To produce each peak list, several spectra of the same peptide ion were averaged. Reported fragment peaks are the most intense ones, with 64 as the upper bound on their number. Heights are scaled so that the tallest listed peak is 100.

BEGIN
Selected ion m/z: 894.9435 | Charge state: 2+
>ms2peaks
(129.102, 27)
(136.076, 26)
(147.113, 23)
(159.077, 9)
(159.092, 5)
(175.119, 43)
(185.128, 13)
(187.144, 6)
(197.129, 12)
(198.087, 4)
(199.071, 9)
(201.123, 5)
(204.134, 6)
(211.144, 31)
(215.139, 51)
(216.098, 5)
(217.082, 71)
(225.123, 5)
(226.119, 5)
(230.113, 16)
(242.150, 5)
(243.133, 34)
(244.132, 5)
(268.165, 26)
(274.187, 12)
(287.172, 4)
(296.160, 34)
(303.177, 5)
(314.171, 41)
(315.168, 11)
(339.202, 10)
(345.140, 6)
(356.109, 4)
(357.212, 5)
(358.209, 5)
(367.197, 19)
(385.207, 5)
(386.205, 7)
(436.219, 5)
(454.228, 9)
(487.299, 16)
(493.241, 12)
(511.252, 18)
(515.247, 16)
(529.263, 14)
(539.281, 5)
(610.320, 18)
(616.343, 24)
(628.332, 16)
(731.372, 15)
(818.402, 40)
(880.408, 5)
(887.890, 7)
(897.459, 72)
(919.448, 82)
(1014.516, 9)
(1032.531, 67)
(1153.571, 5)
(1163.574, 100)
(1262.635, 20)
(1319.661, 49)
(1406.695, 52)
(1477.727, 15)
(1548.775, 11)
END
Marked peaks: {"175.119": "y(1)", "274.187": "y(2)", "487.299": "y(4)", "616.343": "y(5)", "731.372": "y(6)", "818.402": "y(7)", "919.448": "y(8)", "1032.531": "y(9)", "225.123": "b(2)", "296.160": "b(3)", "367.197": "b(4)", "454.228": "b(5)", "511.252": "b(6)", "610.320": "b(7)", "1014.516": "y(9)-H2O", "436.219": "b(5)-H2O", "493.241": "b(6)-H2O", "197.129": "a(2)", "268.165": "a(3)", "339.202": "a(4)", "198.087": "int(ASG-H2O)", "216.098": "int(ASG)", "226.119": "int(SGV-H2O)", "230.113": "int(AAS)", "244.132": "int(SGV)", "315.168": "int(ASGV)"}
Top hit: E(-18.01)LAASGVM(+15.99)LTSDENVVR - 0.99
Elemental formula: C74H125N21O28S
Calculated mass: 1787.8724 Da
Share of listed intensity explained: 40%
Cleavages seen: 14 of 16
Organism: Escherichia coli
Residues the ladder does not order: E1-L2, N14-V15

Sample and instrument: The sample was obtained from Escherichia coli. The data were collected using HCD fragmentation.